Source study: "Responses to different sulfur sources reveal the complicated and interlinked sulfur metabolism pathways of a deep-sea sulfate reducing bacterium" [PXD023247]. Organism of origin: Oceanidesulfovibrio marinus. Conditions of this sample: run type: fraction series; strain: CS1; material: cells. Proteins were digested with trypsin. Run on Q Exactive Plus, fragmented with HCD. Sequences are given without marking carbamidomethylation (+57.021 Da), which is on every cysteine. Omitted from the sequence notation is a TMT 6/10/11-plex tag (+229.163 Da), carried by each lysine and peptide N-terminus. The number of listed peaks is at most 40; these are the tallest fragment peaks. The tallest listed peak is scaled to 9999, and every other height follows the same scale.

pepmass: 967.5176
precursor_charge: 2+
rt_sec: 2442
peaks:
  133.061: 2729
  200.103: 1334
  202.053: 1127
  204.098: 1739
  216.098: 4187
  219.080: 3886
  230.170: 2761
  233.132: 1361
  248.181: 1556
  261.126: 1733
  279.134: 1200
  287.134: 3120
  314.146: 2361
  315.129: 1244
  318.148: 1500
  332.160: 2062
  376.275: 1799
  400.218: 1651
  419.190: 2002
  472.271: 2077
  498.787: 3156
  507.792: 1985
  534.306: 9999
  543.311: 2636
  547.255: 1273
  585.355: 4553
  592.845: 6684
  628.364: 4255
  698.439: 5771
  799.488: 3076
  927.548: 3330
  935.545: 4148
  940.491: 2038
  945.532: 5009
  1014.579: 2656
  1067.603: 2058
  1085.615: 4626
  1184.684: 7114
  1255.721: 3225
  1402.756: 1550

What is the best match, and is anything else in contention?
NQILTQSAVAM[Oxidation]LSQAN (almost certain, 99%)

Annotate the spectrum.
133.06 is y1+, 204.10 is y2+, 332.16 is y3+, 419.19 is y4+, 472.27 is b2+, 585.36 is b3+, 698.44 is b4+, 799.49 is b5+, 927.55 is b6+, 1014.58 is b7+, 1085.62 is b8+, 1184.68 is b9+, 1255.72 is b10+, 1402.76 is b11+, 314.15 is y3-H2O+, 315.13 is y3-NH3+, 1067.60 is b8-H2O+, 200.10 is internal-QA, 216.10 is internal-QS, 219.08 is internal-AM[Oxidation], 233.13 is internal-M[Oxidation]L-CO, 261.13 is internal-M[Oxidation]L, 287.13 is internal-QSA, 318.15 is internal-VAM[Oxidation], 400.22 is internal-LSQA, 230.17 is cleaved tag

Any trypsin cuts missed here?
There are none.